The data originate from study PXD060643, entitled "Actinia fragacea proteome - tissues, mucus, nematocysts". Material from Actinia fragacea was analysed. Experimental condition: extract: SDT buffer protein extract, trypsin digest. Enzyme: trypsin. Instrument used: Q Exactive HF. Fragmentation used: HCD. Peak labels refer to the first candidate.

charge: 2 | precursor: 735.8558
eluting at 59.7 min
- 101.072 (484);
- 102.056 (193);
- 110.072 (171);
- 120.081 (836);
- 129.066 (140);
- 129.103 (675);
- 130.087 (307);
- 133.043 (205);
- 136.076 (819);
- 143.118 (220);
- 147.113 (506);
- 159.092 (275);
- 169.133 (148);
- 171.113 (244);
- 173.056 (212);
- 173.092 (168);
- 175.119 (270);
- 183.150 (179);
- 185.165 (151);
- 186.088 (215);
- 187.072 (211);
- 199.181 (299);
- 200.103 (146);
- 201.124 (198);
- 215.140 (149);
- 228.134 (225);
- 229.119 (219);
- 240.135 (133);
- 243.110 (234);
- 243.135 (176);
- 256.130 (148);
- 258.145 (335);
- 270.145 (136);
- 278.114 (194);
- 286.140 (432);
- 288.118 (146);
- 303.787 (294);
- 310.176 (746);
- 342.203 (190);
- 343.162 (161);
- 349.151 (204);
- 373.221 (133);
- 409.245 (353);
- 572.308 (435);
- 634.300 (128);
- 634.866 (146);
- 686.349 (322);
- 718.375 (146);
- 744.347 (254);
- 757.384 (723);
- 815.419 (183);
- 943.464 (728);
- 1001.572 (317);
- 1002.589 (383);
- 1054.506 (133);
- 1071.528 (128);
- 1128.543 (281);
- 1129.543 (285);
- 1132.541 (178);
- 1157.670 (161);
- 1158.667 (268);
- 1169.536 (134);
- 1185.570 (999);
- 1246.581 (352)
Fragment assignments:
ion	m/z
y1 +K	147.113
y2 +Y	310.176
y3 +V	409.245
y4 +Y	572.308
y5 +N	686.349
y6 +A	757.384
y7 +W	943.464
y8 +Q	1071.528
y9 +G	1128.543
y10 +G	1185.570
b2 +DG	173.056
b3 +I	286.140
b4 +G	343.162
y1-H2O	129.103
y1-NH3	130.087
y8-NH3	1054.506
a3	258.145
GI-CO internal	143.118
GI internal	171.113
GQ internal	186.088
GIG internal	228.134
GGQ internal	243.110
NY internal	278.114
ANY internal	349.151
imm. Q	101.072
imm. Y	136.076
imm. W	159.092
y9 isotope	1129.543
Shortlist:
1. DGIGGQWANYVYK, probability 99%
Mods: none; Formula: C68H95N17O20; Calculated monoisotopic mass: 1469.6939 Da; Measured neutral mass: 1469.697 Da; Order taken from the database: D1-G2